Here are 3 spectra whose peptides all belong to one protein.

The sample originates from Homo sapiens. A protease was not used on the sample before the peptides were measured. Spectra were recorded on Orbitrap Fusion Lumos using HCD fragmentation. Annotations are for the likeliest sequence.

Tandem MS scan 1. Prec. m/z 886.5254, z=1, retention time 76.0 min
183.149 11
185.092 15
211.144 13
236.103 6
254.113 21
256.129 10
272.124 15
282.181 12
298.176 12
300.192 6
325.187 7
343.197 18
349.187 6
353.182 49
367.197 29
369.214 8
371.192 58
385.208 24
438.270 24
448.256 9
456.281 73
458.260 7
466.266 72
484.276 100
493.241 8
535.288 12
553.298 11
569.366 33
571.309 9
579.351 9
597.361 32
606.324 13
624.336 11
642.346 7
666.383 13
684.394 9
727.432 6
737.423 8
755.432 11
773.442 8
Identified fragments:
- 183.149: a2
- 185.092: int(PS)
- 211.144: b2
- 254.113: int(PSS-H2O)
- 272.124: int(PSS)
- 282.181: int(SVI-H2O)
- 298.176: b3
- 300.192: int(SVI)
- 367.197: b4-H2O
- 371.192: int(PSSV)
- 385.208: b4
- 456.281: a5
- 466.266: b5-H2O
- 484.276: b5
- 569.366: a6
- 571.309: int(PSSVIS)
- 579.351: b6-H2O
- 597.361: b6
- 666.383: b7-H2O
- 684.394: b7
- 727.432: a8
- 737.423: b8-H2O
- 755.432: b8
- 773.442: y8
Candidates:
1. LPSSVISAI: near certain

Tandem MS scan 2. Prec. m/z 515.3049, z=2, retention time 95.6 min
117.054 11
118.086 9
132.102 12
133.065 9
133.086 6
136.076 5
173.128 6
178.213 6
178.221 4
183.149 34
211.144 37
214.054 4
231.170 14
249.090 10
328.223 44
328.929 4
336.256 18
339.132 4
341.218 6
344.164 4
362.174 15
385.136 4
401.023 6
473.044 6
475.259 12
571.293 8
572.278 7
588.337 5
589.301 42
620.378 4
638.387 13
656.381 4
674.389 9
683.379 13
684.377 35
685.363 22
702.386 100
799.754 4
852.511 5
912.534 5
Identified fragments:
- 118.086: y1
- 183.149: int(IP-CO)
- 211.144: int(IP)
- 231.170: y2
- 249.090: b2
- 328.223: y3
- 341.218: int(LLN)
- 344.164: b3-H2O
- 362.174: b3
- 475.259: b4
- 571.293: b5-H2O
- 572.278: b5-NH3
- 589.301: b5
- 638.387: b6-CH4SO
- 674.389: a6
- 684.377: b6-H2O
- 685.363: b6-NH3
- 702.386: b6
Candidates:
1. TM[Oxidation]LLNIPLV: near certain

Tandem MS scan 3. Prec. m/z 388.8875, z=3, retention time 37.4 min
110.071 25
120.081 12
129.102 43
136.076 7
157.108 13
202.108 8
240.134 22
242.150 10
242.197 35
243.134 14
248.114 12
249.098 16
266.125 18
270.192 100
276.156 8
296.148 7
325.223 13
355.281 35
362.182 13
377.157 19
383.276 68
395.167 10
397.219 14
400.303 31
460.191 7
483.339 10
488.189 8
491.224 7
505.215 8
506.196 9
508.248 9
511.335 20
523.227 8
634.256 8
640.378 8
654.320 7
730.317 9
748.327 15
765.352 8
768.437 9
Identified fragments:
- 110.071: Imm-H
- 242.150: y2-H2O
- 242.197: a2
- 243.134: y2-NH3
- 266.125: int(QH)
- 270.192: b2
- 355.281: a3
- 377.157: int(EQH-H2O)
- 383.276: b3
- 395.167: int(EQH)
- 397.219: y3
- 483.339: a4
- 508.248: y4-NH3
- 511.335: b4
- 523.227: int(QEQH)
- 640.378: b5
- 654.320: y5
- 765.352: y6-NH3
- 768.437: b6
Candidates:
1. RLLQEQHQL: near certain

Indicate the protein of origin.
E3 ubiquitin-protein ligase RNF213 (RNF213, Q63HN8).